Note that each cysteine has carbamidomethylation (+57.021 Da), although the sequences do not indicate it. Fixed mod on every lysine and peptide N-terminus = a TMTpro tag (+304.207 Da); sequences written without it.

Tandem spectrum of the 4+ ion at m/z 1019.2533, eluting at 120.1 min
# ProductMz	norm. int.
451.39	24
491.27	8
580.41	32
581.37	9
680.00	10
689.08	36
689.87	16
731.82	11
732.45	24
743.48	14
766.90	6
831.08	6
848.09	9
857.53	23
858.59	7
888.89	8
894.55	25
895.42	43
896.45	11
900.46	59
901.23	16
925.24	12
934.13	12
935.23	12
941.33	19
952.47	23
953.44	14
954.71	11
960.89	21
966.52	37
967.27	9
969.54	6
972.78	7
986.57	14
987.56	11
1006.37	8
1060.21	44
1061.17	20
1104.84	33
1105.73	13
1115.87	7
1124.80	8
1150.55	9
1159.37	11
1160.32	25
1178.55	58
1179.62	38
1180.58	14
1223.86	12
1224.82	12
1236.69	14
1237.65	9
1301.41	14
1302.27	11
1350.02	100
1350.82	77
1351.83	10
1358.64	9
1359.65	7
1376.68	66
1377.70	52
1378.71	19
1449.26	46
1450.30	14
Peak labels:
451.39  y1
580.41  y2
743.48  y3
857.53  y4
986.57  y5
1236.69  y7
1104.84  y17^2+
1301.41  y22^2+
1350.02  y23^2+
732.45  b5
895.42  b6
952.47  b7
1178.55  b9
1376.68  b11
689.08  b11^2+
934.13  b17^2+
969.54  y5-17
1358.64  b11-18
925.24  b17-18^2+
581.37  y2 isotope
858.59  y4 isotope
896.45  b6 isotope
953.44  b7 isotope
987.56  y5 isotope
1179.62  b9 isotope
1237.65  y7 isotope
1359.65  b11-18 isotope
1377.70  b11 isotope
Plausible peptides:
- GPASDYGPEPTPPGPAAPAGTDTTSQLSYENYEK (0.90)
Monoisotopic mass: 4072.9675 Da
Precursor error: +4.1 ppm
Matched intensity: 52%
Cleavages seen: 13 of 33
Protein: Kin of IRRE-like protein 1 (KIRREL1, Q96J84)
Taxon: Homo sapiens
Order taken from the database: G1-D5, P8-E9, P10-T11, P13-A17, P18-L27, S28-Y29

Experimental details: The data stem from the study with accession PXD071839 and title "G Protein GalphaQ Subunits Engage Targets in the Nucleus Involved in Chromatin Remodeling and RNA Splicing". Species: Homo sapiens. Conditions of this sample: strain: HEK293A; material: cells; extract: streptavidin pulldown of biotinylated proteins; multiplexed conditions: Galphaq(Q209L)-TurboID, Galphaq(wild type)-TurboID, TurboID-CaaX control. The peptides come from proteins digested with trypsin. Peptides were fragmented with CID and the spectra were recorded on Orbitrap Fusion. Low-resolution MS/MS; allow 0.5 m/z on fragment masses.